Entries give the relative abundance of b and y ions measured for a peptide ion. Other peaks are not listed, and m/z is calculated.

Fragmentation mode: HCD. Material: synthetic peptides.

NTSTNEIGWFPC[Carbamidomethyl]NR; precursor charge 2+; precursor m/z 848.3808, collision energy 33
175.119		9 (y1)
216.098		31 (b2)
289.162		4 (y2)
303.130		3 (b3)
404.178		3 (b4)
449.193		4 (y3)
518.221		1 (b5)
546.245		93 (y4)
647.263		9 (b6)
693.314		54 (y5)
697.320		1 (y11 2+)
760.347		1 (b7)
879.393		22 (y6)
936.414		100 (y7)
1049.499		38 (y8)
1178.541		13 (y9)
1292.584		17 (y10)
1393.632		10 (y11)
1480.664		10 (y12)

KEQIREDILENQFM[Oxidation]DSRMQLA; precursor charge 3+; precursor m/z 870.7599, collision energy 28
203.139		38 (y2)
450.233		37 (b7 2+)
506.775		48 (b8 2+)
557.755		14 (y9 2+)
563.317		52 (b9 2+)
627.838		70 (b10 2+)
684.859		60 (b11 2+)
705.371		67 (y6)
748.889		100 (b12 2+)
820.398		61 (y7)
822.423		37 (b13 2+)
967.434		55 (y8)
1012.542		43 (b8)
1114.502		49 (y9)
1125.626		25 (b9)
1140.541		17 (b18 2+)
1204.570		44 (b19 2+)
1254.669		23 (b10)
1368.712		16 (b11)

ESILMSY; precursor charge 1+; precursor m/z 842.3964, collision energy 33
182.081		21 (y1)
217.082		33 (b2)
269.113		49 (y2)
330.166		100 (b3)
400.154		19 (y3)
443.250		29 (b4)

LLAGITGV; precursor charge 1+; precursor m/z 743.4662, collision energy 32
118.086		2 (y1)
175.108		4 (y2)
227.175		30 (b2)
276.155		38 (y3)
298.213		11 (b3)
355.234		100 (b4)
389.239		3 (y4)
446.261		4 (y5)
468.318		11 (b5)
517.298		12 (y6)
569.366		11 (b6)
626.387		7 (b7)